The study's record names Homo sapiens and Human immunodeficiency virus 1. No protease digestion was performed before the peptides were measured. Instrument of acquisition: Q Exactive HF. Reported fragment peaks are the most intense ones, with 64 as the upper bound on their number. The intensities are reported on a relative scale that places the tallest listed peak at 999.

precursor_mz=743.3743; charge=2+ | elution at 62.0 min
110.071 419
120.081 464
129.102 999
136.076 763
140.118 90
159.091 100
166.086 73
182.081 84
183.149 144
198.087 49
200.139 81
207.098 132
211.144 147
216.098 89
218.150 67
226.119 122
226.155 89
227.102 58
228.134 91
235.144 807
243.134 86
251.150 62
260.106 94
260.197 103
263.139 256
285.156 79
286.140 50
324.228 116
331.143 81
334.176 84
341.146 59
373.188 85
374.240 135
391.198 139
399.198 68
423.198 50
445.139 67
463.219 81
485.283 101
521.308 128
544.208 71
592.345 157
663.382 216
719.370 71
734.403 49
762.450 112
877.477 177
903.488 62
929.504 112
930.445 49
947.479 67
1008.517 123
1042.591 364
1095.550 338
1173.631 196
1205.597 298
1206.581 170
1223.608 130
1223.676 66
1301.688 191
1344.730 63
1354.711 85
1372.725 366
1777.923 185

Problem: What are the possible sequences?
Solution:
1. YVQSMDVAAFNKI, 99%

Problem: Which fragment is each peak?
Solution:
a2 235.144
imm(Y) 136.076
imm(F) 120.081
y10 1095.550
y11-H2O 1205.597
b2 263.139
y6 663.382
y8 877.477
y11-NH3 1206.581
y5 592.345
b3 391.198
y3 374.240
y11 1223.608
y4 521.308
y9 1008.517
y7 762.450
y2 260.197
internal VQ 228.134
internal QS 216.098
b3-H2O 373.188
internal VQ-CO 200.139
internal DVA 286.140
internal QS-H2O 198.087

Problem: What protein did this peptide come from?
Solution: Elongation factor 1-beta (EEF1B2, P24534, Homo sapiens), residues 213 to 225.